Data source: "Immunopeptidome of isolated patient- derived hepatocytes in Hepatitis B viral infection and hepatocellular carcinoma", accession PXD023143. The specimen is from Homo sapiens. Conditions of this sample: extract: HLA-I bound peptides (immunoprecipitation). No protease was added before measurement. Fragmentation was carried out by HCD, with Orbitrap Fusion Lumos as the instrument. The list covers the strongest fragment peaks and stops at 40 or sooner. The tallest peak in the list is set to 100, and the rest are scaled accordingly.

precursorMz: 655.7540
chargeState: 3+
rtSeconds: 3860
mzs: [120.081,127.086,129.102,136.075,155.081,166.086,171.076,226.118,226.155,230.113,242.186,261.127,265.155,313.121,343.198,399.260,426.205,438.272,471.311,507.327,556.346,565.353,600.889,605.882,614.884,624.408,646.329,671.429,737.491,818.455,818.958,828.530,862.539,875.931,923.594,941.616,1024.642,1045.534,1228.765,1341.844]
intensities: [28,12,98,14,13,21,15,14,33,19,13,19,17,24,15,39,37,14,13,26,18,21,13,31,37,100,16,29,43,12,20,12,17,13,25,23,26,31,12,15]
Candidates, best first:
- IKKGKATTITSVLPKPALV (90%)
Mods: none
Calculated mass: 1964.2398 Da
Matched intensity: 53%
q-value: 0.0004
Interpreted peaks: 226.155 [int(PK)]; 242.186 [b2]; 399.260 [y4]; 471.311 [b9^2]; 507.327 [int(PKPAL)]; 556.346 [b11-H2O^2]; 565.353 [b11^2]; 605.882 [b12-H2O^2]; 614.884 [b12^2]; 624.408 [y6]; 671.429 [b13^2]; 737.491 [y7]; 828.530 [b8]; 862.539 [y17^2]; 923.594 [y9]; 941.616 [b9]; 1024.642 [y10]; 1228.765 [b12]; 1341.844 [b13]